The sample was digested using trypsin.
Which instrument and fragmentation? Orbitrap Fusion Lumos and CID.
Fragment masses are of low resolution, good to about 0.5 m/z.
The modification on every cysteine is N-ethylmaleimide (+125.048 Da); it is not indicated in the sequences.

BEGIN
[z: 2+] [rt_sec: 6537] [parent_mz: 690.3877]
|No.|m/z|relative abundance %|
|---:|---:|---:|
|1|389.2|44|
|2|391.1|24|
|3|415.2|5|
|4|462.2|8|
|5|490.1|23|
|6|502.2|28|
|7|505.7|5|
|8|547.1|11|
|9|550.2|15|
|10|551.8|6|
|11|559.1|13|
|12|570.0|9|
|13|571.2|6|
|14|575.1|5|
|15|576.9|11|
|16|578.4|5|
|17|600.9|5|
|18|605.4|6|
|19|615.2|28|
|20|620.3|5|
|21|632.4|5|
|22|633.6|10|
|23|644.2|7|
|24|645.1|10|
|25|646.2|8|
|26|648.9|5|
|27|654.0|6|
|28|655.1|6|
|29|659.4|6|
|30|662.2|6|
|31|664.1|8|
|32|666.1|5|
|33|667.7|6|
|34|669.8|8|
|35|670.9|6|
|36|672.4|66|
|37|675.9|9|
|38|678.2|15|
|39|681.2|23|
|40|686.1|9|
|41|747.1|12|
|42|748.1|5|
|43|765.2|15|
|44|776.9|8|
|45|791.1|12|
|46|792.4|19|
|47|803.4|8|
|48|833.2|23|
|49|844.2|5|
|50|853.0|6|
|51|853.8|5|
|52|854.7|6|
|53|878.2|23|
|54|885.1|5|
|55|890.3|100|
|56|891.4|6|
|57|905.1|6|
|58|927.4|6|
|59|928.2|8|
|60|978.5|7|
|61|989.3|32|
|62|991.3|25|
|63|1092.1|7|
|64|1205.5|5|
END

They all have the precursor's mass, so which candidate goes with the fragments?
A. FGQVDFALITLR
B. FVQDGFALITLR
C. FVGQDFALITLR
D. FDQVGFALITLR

Candidate D: FDQVGFALITLR.

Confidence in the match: 99%
Peak annotations: y3+ = 389.2, y4+ = 502.2, y5+ = 615.2, y7+ = 833.2, y8+ = 890.3, y9+ = 989.3, y10++ = 559.1, b3+ = 391.1, b4+ = 490.1, b5+ = 547.1, b7+ = 765.2, b8+ = 878.2, b9+ = 991.3, b11+ = 1205.5, y10-H2O++ = 550.2, b7-H2O+ = 747.1, precursor-H2O++ = 681.2, y8+ M+1 = 891.4